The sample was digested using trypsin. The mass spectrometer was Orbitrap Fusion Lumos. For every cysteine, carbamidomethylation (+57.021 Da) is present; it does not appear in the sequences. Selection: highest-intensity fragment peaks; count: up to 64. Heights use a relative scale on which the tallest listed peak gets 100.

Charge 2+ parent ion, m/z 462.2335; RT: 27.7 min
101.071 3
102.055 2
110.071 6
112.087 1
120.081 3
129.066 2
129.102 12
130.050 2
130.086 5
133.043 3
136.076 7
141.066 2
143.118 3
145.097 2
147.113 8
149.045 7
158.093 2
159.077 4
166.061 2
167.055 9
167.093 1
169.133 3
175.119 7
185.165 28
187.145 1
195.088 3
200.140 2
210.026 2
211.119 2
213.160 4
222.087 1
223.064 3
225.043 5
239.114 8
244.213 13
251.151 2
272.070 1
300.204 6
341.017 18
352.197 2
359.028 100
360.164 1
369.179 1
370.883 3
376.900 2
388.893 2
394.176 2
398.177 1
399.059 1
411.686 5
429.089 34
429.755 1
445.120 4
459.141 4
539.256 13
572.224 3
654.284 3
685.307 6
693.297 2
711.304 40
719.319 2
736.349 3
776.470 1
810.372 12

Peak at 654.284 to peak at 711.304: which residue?
Observed 57.020, residue mass 57.021, matched to glycine (G).

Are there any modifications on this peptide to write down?
Nope.

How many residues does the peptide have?
Number of residues: 8.

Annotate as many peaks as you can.
175.119 = y1 | 539.256 = y4 | 654.284 = y5 | 711.304 = y6 | 810.372 = y7 | 213.160 = b2 | 158.093 = y1-NH3 | 693.297 = y6-H2O | 185.165 = a2 | 112.087 = imm(R-NH3) | 136.076 = imm(Y)

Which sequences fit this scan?
IVGDSYNR
Conf.: confident
Competing matches: nothing close

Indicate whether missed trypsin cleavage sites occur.
Zero.

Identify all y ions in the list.
y1, y4, y5, y6 and y7.

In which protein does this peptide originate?
Uncharacterized protein (EHI_173440, C4M6I1), residues 547 to 554.